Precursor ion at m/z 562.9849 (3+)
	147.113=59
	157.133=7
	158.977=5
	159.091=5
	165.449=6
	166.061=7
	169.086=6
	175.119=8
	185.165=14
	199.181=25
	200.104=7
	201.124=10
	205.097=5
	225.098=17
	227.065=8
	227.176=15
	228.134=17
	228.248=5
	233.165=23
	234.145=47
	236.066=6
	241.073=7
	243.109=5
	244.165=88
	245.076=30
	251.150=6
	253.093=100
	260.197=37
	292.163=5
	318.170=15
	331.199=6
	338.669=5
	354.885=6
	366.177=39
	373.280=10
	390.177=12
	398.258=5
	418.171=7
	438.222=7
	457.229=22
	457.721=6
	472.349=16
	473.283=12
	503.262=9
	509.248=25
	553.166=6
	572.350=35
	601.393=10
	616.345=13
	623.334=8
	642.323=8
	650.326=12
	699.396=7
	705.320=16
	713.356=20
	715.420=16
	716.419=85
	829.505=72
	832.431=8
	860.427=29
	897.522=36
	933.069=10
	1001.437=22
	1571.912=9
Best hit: IFQNLNGALDEVILK, 0.99
Mass error: -1.4 ppm
Intensity explained: 33%
Bond coverage: 9 of 14
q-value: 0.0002
Source protein: Multifunctional procollagen lysine hydroxylase and glycosyltransferase LH3 (Plod3, Q9R0E1)
Taxon: Mus musculus
Neutral mass: 1685.933 Da
Order taken from the database: I1-N4, N6-A8
Annotation:
	147.113=59 y1+
	157.133=7 unassigned
	158.977=5 unassigned
	159.091=5 unassigned
	165.449=6 unassigned
	166.061=7 unassigned
	169.086=6 unassigned
	175.119=8 unassigned
	185.165=14 unassigned
	199.181=25 unassigned
	200.104=7 unassigned
	201.124=10 unassigned
	205.097=5 unassigned
	225.098=17 unassigned
	227.065=8 unassigned
	227.176=15 unassigned
	228.134=17 unassigned
	228.248=5 unassigned
	233.165=23 a2+
	234.145=47 unassigned
	236.066=6 unassigned
	241.073=7 unassigned
	243.109=5 int NGA
	244.165=88 unassigned
	245.076=30 unassigned
	251.150=6 unassigned
	253.093=100 unassigned
	260.197=37 y2+
	292.163=5 unassigned
	318.170=15 unassigned
	331.199=6 unassigned
	338.669=5 unassigned
	354.885=6 unassigned
	366.177=39 unassigned
	373.280=10 y3+
	390.177=12 int FQN
	398.258=5 unassigned
	418.171=7 unassigned
	438.222=7 unassigned
	457.229=22 int LDEV
	457.721=6 unassigned
	472.349=16 y4+
	473.283=12 unassigned
	503.262=9 b4+
	509.248=25 unassigned
	553.166=6 unassigned
	572.350=35 unassigned
	601.393=10 y5+
	616.345=13 b5+
	623.334=8 unassigned
	642.323=8 unassigned
	650.326=12 unassigned
	699.396=7 y6-NH3+
	705.320=16 unassigned
	713.356=20 b6-NH3+
	715.420=16 unassigned
	716.419=85 y6+
	829.505=72 y7+
	832.431=8 unassigned
	860.427=29 unassigned
	897.522=36 unassigned
	933.069=10 unassigned
	1001.437=22 unassigned
	1571.912=9 unassigned

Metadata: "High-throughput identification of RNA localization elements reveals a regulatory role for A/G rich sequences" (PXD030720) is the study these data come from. The sample originates from Mus musculus. Experimental condition: material: RNA pull-down eluate from differentiated neuronal cell lysate; extract: desthiobiotinylated RNA affinity purification. The enzyme used for digestion was trypsin. Acquired on Q Exactive HF. These are deconvoluted peaks, so an ion of higher charge, the precursor included, can appear at its 1+ m/z.